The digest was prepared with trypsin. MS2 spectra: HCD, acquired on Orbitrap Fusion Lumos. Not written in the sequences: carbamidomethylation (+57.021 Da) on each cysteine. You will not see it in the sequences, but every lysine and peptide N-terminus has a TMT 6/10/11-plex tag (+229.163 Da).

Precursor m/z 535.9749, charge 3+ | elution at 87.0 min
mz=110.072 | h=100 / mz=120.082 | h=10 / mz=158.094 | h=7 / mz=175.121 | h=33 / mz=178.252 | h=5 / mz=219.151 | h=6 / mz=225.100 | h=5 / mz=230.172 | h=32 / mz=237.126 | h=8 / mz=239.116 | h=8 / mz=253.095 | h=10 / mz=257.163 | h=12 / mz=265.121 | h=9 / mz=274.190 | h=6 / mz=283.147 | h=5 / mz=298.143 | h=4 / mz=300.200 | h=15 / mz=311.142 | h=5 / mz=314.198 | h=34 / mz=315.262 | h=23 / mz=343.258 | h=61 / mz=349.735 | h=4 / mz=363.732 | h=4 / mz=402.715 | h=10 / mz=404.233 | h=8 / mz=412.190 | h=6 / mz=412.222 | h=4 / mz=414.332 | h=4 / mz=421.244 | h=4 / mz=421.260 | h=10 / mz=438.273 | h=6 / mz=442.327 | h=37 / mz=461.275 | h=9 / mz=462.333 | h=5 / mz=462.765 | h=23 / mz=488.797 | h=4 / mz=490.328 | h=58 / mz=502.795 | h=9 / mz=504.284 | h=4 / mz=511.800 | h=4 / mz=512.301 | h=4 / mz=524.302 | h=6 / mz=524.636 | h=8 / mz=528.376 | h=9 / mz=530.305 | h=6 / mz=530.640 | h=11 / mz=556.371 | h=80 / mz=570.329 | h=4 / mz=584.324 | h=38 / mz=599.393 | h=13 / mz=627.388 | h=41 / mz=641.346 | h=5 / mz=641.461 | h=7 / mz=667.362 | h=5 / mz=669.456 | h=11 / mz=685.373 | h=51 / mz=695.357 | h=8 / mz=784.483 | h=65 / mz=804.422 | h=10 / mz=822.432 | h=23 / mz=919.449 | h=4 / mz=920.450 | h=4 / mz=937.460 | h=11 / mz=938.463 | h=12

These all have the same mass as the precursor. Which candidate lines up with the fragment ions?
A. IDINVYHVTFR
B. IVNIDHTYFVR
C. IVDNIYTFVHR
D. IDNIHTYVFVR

Answer: B
b and y ion matches: 4 for A, 14 for B, 5 for C and 4 for D.

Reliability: very strong
Annotated peaks: 175.121 [y1]; 274.190 [y2]; 421.260 [y3]; 584.324 [y4]; 685.373 [y5]; 822.432 [y6]; 937.460 [y7]; 343.258 [b1]; 442.327 [b2]; 556.371 [b3]; 669.456 [b4]; 784.483 [b5]; 461.275 [b6++]; 511.800 [b7++]; 158.094 [y1-NH3]; 257.163 [y2-NH3]; 404.233 [y3-NH3]; 667.362 [y5-H2O]; 804.422 [y6-H2O]; 402.715 [y6-H2O++]; 919.449 [y7-H2O]; 502.795 [b7-H2O++]; 315.262 [a1]; 414.332 [a2]; 528.376 [a3]; 641.461 [a4]; 225.100 [int(DH-CO)]; 237.126 [int(TY-CO)]; 239.116 [int(HT)]; 253.095 [int(DH)]; 265.121 [int(TY)]; 283.147 [int(YF-CO)]; 311.142 [int(YF)]; 412.190 [int(TYF)]; 110.072 [immonium H]; 120.082 [immonium F]; 230.172 [cleaved tag]; 512.301 [b7++ 13C]; 920.450 [y7-H2O 13C]; 938.463 [y7 13C]